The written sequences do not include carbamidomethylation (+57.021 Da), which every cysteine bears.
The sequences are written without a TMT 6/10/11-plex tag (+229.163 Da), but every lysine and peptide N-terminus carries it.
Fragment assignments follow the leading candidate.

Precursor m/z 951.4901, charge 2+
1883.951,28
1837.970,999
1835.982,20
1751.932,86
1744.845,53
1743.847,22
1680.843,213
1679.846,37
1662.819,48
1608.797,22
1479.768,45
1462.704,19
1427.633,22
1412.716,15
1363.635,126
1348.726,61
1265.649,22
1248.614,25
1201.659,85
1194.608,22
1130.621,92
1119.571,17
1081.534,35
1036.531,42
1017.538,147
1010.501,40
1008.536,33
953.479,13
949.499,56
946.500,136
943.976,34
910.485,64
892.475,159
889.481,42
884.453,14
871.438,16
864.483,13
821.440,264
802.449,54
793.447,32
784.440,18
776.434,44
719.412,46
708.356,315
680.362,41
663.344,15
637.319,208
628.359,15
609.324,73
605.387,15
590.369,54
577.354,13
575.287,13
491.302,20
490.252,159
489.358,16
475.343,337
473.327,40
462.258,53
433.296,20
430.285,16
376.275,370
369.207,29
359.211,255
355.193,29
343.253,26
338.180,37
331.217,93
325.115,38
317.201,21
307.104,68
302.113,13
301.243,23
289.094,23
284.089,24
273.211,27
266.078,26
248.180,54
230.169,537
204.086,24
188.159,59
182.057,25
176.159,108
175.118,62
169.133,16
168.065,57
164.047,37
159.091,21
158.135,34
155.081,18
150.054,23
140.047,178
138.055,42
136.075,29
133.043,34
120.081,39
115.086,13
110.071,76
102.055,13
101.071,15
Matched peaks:
376.275: y1
475.343: y2
590.369: y3
719.412: y4
953.479: y6
1010.501: y7
1081.534: y8
1265.649: y10
1412.716: y11
359.211: b1
490.252: b2
637.319: b3
708.356: b4
821.440: b5
892.475: b6
949.499: b7
1036.531: b8
1427.633: b11
802.449: y5-CH4SO
889.481: y6-CH4SO
946.500: y7-CH4SO
1017.538: y8-CH4SO
1130.621: y9-CH4SO
1201.659: y10-CH4SO
1348.726: y11-CH4SO
1479.768: y12-CH4SO
1119.571: b9-CH4SO
1248.614: b10-CH4SO
1363.635: b11-CH4SO
1462.704: b12-CH4SO
331.217: a1
462.258: a2
609.324: a3
680.362: a4
793.447: a5
864.483: a6
1008.536: a8
102.055: immonium E
120.081: immonium F
230.169: whole tag
Proposed peptide: EMFALAGSM(+15.99)EDVK
Confidence in the match: 99%
Modifications: oxidation on M9
Chemical formula: C77[13C]8H138N16[15N]2O26S2
Theoretical neutral mass: 1900.9680 Da
Precursor mass error: -1.2 ppm
Cleavages seen: 12 of 12
Protein: Uncharacterized protein (NEMVEDRAFT_v1g177378, A7RG04)
Residues: 106-118
Taxon: Nematostella vectensis
Observed mass: 1900.966 Da
Stretches of unproven order: none

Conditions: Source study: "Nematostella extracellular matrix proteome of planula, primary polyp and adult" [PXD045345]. Sample from Nematostella vectensis. Conditions of this sample: material: decellularized mesoglea (extracellular matrix). Digestion of the proteins employed trypsin. Note that the instrument was Q Exactive.